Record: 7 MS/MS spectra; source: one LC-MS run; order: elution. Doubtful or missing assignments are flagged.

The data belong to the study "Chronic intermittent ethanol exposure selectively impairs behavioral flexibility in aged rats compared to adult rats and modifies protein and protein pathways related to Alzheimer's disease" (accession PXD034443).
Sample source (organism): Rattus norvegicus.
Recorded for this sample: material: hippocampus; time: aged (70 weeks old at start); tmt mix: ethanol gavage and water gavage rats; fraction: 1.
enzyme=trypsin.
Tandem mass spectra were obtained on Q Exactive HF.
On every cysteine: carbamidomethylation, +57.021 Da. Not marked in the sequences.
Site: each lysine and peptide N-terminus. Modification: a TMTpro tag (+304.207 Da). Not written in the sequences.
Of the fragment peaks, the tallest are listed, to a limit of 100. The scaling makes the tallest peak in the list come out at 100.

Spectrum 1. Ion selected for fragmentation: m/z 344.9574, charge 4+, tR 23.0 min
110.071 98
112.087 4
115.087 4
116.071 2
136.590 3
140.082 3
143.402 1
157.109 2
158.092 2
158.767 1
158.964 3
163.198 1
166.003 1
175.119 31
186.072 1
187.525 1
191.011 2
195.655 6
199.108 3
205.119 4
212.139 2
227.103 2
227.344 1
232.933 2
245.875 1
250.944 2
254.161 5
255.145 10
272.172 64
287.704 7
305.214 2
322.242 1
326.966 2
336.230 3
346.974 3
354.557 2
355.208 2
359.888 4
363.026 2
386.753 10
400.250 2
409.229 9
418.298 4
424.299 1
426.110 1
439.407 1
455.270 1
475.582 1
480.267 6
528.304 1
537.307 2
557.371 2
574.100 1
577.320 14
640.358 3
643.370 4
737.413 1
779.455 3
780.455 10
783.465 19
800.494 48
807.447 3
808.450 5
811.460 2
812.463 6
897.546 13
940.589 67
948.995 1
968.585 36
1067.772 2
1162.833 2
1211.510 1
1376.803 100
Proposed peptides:
  IRPEPAHPR, probability 99%
Fragment annotation: immonium H 110.071; immonium R-NH3 112.087; y2^2 136.590; y1-H2O 157.109; y1-NH3 158.092; y1 175.119; internal PE-CO 199.108; y3^2 205.119; internal PE 227.103; y2-H2O 254.161; y2-NH3 255.145; y2 272.172; b2^2 287.704; intact tag 305.214; b3^2 336.230; y3 409.229; b1 418.298; y4 480.267; b2-NH3 557.371; y5 577.320; b4-NH3 783.465; b4 800.494; b5 897.546; a6 940.589; b6 968.585; p 1376.803

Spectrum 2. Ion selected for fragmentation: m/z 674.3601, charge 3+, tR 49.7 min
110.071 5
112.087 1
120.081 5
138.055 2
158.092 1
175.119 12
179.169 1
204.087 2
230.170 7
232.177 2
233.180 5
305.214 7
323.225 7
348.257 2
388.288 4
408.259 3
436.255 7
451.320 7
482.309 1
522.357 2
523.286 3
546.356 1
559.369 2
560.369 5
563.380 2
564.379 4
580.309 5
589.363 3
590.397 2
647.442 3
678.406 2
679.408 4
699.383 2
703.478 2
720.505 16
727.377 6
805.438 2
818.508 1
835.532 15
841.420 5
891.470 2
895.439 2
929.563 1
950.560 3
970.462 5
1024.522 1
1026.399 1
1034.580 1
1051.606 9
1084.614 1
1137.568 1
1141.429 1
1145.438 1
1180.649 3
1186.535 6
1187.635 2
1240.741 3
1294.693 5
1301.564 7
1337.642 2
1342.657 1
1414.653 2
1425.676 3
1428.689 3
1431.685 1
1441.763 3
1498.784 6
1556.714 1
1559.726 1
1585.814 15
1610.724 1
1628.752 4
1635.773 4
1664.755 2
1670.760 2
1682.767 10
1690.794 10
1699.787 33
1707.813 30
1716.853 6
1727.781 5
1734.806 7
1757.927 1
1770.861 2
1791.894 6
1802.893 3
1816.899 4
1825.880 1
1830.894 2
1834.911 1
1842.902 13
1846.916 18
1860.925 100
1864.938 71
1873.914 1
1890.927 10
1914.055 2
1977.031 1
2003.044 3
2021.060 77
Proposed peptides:
  MSGFNETDDLKR, probability 99%
Fragment annotation: immonium R-NH3 112.087; immonium F 120.081; y1-NH3 158.092; y1 175.119; intact tag 305.214; a1 408.259; b1 436.255; b2 523.286; b3 580.309; y2-NH3 590.397; a4 699.383; y3-NH3 703.478; y3 720.505; b4 727.377; y4-NH3 818.508; y4 835.532; b5 841.420; y5 950.560; b6 970.462; y6-NH3 1034.580; y6 1051.606; y7 1180.649; b8 1186.535; y8 1294.693; b9 1301.564; b10 1414.653; y9 1441.763; y10 1498.784; y11 1585.814; p 2021.060

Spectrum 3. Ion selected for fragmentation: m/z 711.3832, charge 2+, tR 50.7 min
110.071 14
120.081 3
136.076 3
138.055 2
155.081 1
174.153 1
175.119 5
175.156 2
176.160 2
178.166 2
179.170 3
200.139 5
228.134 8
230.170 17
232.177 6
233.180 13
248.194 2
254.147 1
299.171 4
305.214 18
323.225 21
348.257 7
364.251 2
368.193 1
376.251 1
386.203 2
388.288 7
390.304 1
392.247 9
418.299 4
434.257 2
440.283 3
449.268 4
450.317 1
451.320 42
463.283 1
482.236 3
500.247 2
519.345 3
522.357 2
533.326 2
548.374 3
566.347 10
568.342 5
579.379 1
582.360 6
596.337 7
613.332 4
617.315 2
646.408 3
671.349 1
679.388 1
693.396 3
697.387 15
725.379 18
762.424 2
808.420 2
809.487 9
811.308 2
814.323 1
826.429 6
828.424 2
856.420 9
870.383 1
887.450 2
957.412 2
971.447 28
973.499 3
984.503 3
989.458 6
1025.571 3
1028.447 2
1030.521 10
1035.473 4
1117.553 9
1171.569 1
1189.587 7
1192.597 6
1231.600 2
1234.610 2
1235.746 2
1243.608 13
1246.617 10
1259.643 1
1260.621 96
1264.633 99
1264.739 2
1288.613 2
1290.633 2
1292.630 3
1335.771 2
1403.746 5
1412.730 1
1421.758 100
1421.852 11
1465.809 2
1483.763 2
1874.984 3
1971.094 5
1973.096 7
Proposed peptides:
  SGFEMDK, probability 99%
Fragment annotation: immonium F 120.081; intact tag 305.214; a1 364.251; b1 392.247; b2 449.268; y1 451.320; y2 566.347; a3 568.342; b3 596.337; y3 697.387; b4 725.379; y4-H2O 808.420; y4 826.429; a5 828.424; b5 856.420; b6 971.447; y5 973.499; y6 1030.521; p 1421.758

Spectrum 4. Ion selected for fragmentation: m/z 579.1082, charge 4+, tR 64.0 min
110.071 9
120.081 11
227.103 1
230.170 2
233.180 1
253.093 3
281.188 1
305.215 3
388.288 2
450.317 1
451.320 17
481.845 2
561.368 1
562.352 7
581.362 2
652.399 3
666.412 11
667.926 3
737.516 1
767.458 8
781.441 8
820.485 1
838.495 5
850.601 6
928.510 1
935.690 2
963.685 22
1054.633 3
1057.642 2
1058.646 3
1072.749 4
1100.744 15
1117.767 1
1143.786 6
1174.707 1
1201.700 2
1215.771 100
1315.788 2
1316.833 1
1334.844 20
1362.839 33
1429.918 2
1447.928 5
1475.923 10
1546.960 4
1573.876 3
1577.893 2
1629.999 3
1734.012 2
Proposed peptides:
  KLLHN[Deamidated]FLATSQK, probability 99%
Fragment annotation: immonium H 110.071; immonium F 120.081; internal HN[Deamidated] 253.093; intact tag 305.215; y1 451.320; y2-H2O 561.368; y2-NH3 562.352; y3 666.412; b1 737.516; y4 767.458; y5-H2O 820.485; y5 838.495; b2 850.601; a3 935.690; b3 963.685; a4 1072.749; b4 1100.744; b5 1215.771; a6 1334.844; b6 1362.839; a7 1447.928; b7 1475.923; b8 1546.960; b9-H2O 1629.999

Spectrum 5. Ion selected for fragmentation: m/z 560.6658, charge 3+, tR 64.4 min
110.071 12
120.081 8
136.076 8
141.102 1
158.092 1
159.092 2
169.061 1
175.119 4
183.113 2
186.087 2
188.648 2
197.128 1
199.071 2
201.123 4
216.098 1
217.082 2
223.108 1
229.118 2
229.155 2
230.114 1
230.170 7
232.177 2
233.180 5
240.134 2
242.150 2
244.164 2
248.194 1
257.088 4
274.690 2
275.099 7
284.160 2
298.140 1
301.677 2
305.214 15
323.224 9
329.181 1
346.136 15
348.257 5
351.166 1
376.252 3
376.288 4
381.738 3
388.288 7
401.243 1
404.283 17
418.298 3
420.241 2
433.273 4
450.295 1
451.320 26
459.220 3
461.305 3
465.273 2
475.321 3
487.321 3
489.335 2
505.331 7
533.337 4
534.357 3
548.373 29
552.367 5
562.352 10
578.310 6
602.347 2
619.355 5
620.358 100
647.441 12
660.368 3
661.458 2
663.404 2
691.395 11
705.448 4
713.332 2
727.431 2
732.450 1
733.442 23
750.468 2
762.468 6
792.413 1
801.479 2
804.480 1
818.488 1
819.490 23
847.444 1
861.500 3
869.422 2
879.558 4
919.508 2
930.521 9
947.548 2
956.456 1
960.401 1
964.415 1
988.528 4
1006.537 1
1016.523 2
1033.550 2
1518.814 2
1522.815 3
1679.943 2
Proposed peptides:
  VTDLQGDLT[Dehydrated]K, probability 50%
  another sequence or form, probability 50%
Fragment annotation: internal QG-CO 158.092; internal QG 186.087; internal LT[Dehydrated] 197.128; internal TD-H2O 199.071; internal DL-CO 201.123; internal TD 217.082; internal DL 229.118; internal LQ 242.150; intact tag 305.214; a1 376.288; y4^2 381.738; y5-H2O^2 401.243; b1 404.283; y1 451.320; y6-H2O^2 465.273; b2-H2O 487.321; b2 505.331; y2 534.357; b3-H2O 602.347; b3 620.358; y3 647.441; a4 705.448; b4 733.442; y4 762.468; y5-H2O 801.479; y5 819.490; b5 861.500; y6-NH3 930.521; y6 947.548; b7-NH3 1016.523; b7 1033.550

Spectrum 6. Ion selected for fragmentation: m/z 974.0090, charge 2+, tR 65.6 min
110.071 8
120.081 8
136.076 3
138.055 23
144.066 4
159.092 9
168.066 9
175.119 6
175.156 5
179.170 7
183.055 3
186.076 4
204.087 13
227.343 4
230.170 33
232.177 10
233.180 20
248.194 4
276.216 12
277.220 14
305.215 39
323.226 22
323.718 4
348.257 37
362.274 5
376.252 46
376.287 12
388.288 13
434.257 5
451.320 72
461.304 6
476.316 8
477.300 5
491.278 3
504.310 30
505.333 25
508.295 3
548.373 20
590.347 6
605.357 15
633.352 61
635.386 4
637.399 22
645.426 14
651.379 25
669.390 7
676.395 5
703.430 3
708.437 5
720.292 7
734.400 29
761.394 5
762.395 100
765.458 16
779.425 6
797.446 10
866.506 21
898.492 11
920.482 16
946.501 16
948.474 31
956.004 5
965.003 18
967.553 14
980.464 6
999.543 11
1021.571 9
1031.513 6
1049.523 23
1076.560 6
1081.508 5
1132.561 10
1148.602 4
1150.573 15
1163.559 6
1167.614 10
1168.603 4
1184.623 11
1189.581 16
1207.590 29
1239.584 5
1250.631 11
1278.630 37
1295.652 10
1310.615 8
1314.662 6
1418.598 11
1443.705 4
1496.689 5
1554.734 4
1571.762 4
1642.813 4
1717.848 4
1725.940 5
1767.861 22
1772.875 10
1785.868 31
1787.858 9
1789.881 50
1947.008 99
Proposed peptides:
  AQEEWTTGAW[Dioxidation]K, probability 85%
  another sequence or form, probability 15%
Fragment annotation: immonium W 159.092; intact tag 305.215; a1 348.257; b1 376.252; y1 451.320; a2 476.316; b2 504.310; a3 605.357; b3 633.352; y2-H2O 651.379; y2 669.390; a4 734.400; b4 762.395; y4 797.446; y5 898.492; a5 920.482; b5 948.474; p-H2O^2 965.003; y6 999.543; b6-H2O 1031.513; b6 1049.523; b7-H2O 1132.561; b7 1150.573; y7-H2O 1167.614; y7-NH3 1168.603; b8-H2O 1189.581; b8 1207.590; a9 1250.631; b9 1278.630; y8 1314.662; y9 1443.705; b10 1496.689; y10-NH3 1554.734; y10 1571.762; p 1947.008

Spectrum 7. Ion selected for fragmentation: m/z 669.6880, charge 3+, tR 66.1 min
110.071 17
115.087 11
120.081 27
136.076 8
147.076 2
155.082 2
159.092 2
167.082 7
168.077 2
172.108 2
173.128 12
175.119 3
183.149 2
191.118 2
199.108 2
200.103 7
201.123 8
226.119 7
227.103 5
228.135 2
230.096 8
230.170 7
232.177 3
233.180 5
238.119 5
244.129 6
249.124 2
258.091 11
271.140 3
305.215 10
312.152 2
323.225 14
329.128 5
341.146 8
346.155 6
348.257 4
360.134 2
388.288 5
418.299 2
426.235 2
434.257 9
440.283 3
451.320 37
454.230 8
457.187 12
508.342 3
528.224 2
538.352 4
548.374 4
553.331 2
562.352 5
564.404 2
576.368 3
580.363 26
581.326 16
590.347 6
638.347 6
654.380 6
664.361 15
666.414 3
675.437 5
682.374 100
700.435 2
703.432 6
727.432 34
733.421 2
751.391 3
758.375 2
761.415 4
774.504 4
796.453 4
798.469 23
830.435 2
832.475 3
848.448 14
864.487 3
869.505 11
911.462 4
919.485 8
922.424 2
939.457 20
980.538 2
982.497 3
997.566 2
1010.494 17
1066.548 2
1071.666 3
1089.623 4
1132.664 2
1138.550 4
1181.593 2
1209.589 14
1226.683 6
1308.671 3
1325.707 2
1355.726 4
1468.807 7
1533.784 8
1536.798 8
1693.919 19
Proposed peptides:
  EFTPCAQAAFQ[Deamidated]K, probability 99%
Fragment annotation: immonium F 120.081; internal AQ-CO 172.108; internal TP 199.108; internal AQ 200.103; internal PC-CO 230.096; internal FT 249.124; internal PC 258.091; internal AQA 271.140; intact tag 305.215; internal PCA 329.128; internal CAQ 360.134; b1 434.257; y1 451.320; internal PCAQ 457.187; internal PCAQA 528.224; a2 553.331; y2-H2O 562.352; y2 580.363; b2 581.326; a3 654.380; b3-H2O 664.361; b3 682.374; y3 727.432; b4-H2O 761.415; y4 798.469; y5 869.505; a5 911.462; b5 939.457; y6-NH3 980.538; a6 982.497; y6 997.566; b6 1010.494; b7 1138.550; a8 1181.593; b8 1209.589